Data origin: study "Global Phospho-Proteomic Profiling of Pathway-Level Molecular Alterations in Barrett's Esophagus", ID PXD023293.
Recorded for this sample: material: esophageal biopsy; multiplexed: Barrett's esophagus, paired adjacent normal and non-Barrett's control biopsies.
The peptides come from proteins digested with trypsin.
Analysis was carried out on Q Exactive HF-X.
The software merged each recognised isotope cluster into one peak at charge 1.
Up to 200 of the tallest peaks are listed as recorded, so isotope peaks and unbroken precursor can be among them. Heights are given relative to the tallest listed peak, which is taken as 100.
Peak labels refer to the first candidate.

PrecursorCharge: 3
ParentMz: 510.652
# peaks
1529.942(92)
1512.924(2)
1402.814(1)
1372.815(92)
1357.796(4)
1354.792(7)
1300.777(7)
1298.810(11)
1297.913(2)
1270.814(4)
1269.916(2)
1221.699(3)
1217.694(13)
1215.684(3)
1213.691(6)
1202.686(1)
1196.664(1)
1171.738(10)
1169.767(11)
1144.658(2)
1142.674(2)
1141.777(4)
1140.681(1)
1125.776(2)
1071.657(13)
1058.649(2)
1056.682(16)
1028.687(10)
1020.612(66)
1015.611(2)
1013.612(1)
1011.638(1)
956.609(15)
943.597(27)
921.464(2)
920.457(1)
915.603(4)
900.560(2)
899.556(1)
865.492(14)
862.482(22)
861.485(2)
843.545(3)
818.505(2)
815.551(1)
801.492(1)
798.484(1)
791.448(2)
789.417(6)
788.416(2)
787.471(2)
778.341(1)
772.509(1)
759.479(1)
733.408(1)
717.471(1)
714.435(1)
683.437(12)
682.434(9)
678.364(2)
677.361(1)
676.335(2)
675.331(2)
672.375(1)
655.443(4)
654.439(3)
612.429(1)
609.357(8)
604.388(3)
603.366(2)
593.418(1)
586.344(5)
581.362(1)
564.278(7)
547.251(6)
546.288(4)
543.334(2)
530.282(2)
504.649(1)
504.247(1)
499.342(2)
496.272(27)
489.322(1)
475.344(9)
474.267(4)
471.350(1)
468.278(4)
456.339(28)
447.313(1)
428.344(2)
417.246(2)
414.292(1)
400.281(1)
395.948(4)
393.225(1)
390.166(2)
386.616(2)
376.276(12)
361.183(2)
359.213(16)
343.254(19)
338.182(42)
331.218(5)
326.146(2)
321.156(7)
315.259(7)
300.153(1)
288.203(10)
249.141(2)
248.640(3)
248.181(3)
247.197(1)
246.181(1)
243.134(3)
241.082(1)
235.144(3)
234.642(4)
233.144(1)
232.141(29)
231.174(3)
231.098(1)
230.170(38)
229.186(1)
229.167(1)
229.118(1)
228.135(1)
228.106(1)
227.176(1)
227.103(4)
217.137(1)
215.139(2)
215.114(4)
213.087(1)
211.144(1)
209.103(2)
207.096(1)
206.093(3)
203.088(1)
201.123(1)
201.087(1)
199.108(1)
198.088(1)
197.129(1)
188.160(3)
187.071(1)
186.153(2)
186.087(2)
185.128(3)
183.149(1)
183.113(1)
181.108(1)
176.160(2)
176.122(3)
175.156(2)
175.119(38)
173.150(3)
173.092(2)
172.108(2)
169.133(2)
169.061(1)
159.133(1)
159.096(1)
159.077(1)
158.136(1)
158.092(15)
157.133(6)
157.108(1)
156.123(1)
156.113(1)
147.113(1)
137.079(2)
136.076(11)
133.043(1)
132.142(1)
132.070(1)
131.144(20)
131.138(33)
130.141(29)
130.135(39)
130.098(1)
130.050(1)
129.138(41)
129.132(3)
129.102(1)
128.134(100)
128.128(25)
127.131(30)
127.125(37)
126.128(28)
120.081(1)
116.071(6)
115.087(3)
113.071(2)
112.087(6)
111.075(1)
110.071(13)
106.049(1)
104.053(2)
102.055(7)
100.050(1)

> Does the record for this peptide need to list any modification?
Yes - a TMT 6/10/11-plex tag on the N-terminus and a TMT 6/10/11-plex tag on K4.

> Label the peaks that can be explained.
175.119  y1
232.141  y2
361.183  y3
474.267  y4
1058.649  y7
1171.738  y8
359.213  b1
586.344  b3
943.597  b4
1056.682  b5
1169.767  b6
1298.810  b7
157.108  y1-18
158.092  y1-17
215.114  y2-17
331.218  a1
915.603  a4
1028.687  a5
1141.777  a6
1270.814  a7
504.649  precursor-18^3
1529.942  precursor
102.055  immonium E
112.087  immonium R-17
230.170  tag ion
126.128  reporter ion
127.125  reporter ion
127.131  reporter ion
128.128  reporter ion
128.134  reporter ion
129.132  reporter ion
129.138  reporter ion
130.135  reporter ion
130.141  reporter ion
131.138  reporter ion
131.144  reporter ion
132.142  reporter ion isotope
159.096  y1-17 isotope
176.122  y1 isotope
231.174  tag ion isotope
233.144  y2 isotope

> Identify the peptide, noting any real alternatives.
[TMT6plex]-ELNK[TMT6plex]ILEGR (confidence 99%)